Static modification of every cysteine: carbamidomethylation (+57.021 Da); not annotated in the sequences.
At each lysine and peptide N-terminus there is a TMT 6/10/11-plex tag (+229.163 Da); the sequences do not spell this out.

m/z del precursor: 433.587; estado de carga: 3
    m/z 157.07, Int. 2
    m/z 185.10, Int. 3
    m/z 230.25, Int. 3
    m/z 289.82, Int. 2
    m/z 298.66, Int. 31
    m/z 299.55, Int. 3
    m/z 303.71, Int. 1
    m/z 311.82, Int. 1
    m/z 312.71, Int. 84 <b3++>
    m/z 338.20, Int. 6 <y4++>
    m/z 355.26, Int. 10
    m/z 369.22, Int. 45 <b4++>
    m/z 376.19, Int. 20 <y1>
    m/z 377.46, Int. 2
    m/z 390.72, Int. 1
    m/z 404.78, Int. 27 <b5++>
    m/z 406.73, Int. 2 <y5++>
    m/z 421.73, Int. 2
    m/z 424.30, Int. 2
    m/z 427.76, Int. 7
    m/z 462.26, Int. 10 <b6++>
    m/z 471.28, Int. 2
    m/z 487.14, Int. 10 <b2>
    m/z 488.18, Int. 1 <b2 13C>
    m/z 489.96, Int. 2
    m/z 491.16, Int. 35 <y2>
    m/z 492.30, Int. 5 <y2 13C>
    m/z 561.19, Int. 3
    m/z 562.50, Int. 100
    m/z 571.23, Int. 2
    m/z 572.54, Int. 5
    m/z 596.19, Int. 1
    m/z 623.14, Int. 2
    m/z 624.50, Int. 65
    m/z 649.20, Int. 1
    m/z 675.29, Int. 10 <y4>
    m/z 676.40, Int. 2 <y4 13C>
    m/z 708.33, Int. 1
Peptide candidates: {"QEHIADK": "confident, 99%"}
PTMs: only the fixed ones | Monoisotopic mass: 1297.7396 Da | Cleavages seen: 5 of 6 | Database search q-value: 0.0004 | Order taken from the database: Q1-E2

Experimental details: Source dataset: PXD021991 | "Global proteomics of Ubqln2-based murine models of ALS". Organisms in this study: Homo sapiens and Mus musculus. The sample: material: hippocampus; tmt channels: Ubqln2 knockout and wild type littermates mixed; method: TMT10-plex SPS-MS3, Orbitrap Fusion; fraction: 10. Proteins were digested with trypsin. Fragmentation mode: CID. Fragment tolerance: 0.5 m/z.